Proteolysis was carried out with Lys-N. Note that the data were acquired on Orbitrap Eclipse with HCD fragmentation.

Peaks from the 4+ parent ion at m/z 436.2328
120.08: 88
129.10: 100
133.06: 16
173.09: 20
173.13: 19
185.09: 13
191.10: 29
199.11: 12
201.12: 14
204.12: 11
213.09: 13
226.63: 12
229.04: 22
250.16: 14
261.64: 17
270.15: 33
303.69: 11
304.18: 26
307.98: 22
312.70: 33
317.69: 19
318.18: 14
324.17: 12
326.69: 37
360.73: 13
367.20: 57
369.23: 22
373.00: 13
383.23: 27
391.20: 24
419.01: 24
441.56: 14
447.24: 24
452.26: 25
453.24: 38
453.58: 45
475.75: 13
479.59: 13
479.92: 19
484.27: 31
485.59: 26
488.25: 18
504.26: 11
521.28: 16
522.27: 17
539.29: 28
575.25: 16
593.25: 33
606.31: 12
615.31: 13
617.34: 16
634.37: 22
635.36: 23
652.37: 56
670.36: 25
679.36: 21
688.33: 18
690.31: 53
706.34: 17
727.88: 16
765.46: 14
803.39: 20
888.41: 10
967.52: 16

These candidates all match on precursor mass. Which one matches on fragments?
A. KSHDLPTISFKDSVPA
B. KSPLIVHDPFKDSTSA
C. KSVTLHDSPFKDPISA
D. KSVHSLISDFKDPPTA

The peptide is KSVHSLISDFKDPPTA (D). Matches among the b and y ions: 0 for A, 0 for B, 0 for C and 15 for D.

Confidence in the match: near certain, 99%
Interpreted peaks:
* 120.08 = immonium F
* 173.09 = y2-H2O
* 173.13 = int(SL-CO)
* 185.09 = int(DP-CO)
* 191.10 = y2
* 199.11 = b2-NH3
* 201.12 = int(SL)
* 213.09 = int(DP)
* 226.63 = b4²⁺
* 261.64 = b5-NH3²⁺
* 270.15 = b5²⁺
* 317.69 = b6-H2O²⁺
* 318.18 = b6-NH3²⁺
* 324.17 = int(SVH)
* 326.69 = b6²⁺
* 367.20 = y4-H2O
* 383.23 = b7²⁺
* 391.20 = int(DFK)
* 452.26 = b4
* 453.24 = b12³⁺
* 453.58 = b12³⁺ iso1
* 475.75 = b9-NH3²⁺
* 484.27 = b9²⁺
* 485.59 = b13³⁺
* 488.25 = int(FKDP)
* 521.28 = b5-H2O
* 522.27 = b5-NH3
* 539.29 = b5
* 634.37 = b6-H2O
* 635.36 = b6-NH3
* 652.37 = b6
* 670.36 = b12-H2O²⁺
* 679.36 = b12²⁺
* 727.88 = b13²⁺
* 765.46 = b7
* 967.52 = b9